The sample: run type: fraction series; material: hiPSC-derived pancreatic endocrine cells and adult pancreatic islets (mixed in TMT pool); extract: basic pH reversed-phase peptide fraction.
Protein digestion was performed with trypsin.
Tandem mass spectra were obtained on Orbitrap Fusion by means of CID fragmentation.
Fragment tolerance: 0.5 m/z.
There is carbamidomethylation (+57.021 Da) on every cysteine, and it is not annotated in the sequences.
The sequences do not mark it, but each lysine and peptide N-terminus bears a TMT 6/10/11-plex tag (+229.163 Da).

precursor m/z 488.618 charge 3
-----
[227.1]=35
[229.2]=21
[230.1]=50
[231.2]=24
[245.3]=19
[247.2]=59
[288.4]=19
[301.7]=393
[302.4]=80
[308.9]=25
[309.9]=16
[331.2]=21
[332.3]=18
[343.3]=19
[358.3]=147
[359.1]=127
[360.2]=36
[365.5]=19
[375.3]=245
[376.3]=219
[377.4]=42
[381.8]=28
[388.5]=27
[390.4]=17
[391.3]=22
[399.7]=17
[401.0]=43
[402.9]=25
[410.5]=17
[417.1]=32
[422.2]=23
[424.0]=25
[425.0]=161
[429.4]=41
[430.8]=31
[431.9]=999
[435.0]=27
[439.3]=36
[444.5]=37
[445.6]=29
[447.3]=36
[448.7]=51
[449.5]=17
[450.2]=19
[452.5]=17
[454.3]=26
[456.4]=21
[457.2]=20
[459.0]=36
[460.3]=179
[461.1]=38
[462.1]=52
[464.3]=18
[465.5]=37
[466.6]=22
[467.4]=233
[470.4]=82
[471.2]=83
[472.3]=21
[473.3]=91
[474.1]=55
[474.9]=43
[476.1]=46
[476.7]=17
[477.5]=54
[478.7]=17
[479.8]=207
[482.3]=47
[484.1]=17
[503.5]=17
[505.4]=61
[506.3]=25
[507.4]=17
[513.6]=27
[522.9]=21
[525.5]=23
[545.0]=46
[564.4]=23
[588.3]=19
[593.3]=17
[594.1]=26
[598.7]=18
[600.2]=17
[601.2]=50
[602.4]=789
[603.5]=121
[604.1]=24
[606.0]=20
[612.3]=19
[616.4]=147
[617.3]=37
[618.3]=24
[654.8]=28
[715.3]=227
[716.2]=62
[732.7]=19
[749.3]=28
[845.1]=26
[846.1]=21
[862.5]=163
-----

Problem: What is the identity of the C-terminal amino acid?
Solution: Lysine [K].

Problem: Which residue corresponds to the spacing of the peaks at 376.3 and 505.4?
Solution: The gap amounts to 129.1; the matching residue is glutamate (E) at residue mass 129.0.

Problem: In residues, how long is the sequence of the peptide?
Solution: The peptide has 8 residues.

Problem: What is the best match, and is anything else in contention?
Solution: CIIVM(ox)PEK
Certainty: 0.99
Close rivals: none

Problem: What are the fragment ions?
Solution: 301.7 is y3(2+), 358.3 is b4(2+) or y1-H2O, 375.3 is y4(2+), 376.3 is y1, 377.4 is y1 isotope, 425.0 is y5(2+), 431.9 is b5(2+), 505.4 is y2, 506.3 is y2 isotope, 602.4 is y3, 603.5 is y3 isotope, 616.4 is b3, 617.3 is b3 isotope, 715.3 is b4, 716.2 is b4 isotope, 862.5 is b5

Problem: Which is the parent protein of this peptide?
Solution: Cystathionine beta-synthase (CBS, P35520), residues 165 to 172.

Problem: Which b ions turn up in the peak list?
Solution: b3, b4 and b5.

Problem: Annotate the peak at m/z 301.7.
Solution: m/z: 301.7 | Ion: y3(2+) | Description: the last 3 residues (PEK), charge 2+